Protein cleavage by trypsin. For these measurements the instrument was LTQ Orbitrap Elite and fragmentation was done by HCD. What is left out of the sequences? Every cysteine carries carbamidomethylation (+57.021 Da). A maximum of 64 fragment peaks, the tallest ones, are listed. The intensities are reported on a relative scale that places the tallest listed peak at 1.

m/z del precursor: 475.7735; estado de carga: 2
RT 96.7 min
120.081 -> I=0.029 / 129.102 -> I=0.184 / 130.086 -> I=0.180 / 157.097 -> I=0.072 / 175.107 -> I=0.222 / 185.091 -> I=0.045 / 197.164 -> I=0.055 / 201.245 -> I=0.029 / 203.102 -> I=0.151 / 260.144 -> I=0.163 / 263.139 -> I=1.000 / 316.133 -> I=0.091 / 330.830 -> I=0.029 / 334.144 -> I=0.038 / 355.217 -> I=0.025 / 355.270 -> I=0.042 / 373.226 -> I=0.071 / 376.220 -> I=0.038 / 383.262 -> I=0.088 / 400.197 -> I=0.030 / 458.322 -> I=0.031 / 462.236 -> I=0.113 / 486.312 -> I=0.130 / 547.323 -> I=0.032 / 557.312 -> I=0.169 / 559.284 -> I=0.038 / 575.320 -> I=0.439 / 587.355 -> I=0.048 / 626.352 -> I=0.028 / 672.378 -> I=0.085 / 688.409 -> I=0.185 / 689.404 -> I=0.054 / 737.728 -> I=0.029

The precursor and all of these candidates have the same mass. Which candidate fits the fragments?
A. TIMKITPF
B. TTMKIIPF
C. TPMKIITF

Best fit: B
Matched fragment ions of the b and y series: 3 for A, 7 for B and 0 for C.

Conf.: 98%
Labelled peaks:
120.081: imm F
175.107: a2+
185.091: b2-H2O+
203.102: b2+
260.144: int(MK)
263.139: y2+
316.133: b3-H2O+
334.144: b3+
355.270: int(KII)
373.226: int(MKI)
376.220: y3+
462.236: b4+
486.312: int(MKII)
547.323: a5+
557.312: b5-H2O+
575.320: b5+
688.409: b6+